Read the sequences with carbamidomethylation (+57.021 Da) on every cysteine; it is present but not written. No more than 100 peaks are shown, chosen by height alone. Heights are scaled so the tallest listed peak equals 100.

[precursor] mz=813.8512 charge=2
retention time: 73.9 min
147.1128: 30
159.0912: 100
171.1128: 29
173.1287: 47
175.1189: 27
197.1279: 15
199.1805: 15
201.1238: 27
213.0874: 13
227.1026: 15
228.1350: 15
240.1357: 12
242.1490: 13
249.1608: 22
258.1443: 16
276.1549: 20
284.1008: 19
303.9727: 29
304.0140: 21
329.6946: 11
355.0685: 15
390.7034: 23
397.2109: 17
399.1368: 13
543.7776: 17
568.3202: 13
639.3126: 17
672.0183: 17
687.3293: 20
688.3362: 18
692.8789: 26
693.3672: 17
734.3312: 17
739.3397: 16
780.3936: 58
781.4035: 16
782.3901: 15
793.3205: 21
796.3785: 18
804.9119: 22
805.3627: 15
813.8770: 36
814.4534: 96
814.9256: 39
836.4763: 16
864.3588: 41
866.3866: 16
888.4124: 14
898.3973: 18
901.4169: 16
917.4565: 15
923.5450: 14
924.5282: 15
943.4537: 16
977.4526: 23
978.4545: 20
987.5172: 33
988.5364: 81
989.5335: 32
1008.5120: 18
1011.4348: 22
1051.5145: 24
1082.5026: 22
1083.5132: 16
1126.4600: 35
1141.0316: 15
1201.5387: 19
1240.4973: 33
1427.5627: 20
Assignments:
147.1128: y1
276.1549: y2
793.3205: y7
864.3588: y8
1011.4348: y9
1126.4600: y10
1240.4973: y11
201.1238: b2
258.1443: y2-H2O
173.1287: a2
159.0912: imm(W)
Leading candidate: SIWNDFASDEADEK (99%)
Modifications: none
Calculated mass: 1625.6845 Da
Precursor error: +2.0 ppm
Intensity explained: 23%
Species: Bos taurus
Order taken from the database: S1-I2, S8-D12

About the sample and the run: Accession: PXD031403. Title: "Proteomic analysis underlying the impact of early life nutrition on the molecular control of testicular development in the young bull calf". This one is from Bos taurus. Recorded for this sample: material: testes parenchyma. Protease for the digest: trypsin. Tandem mass spectra were obtained on Q Exactive by means of HCD fragmentation.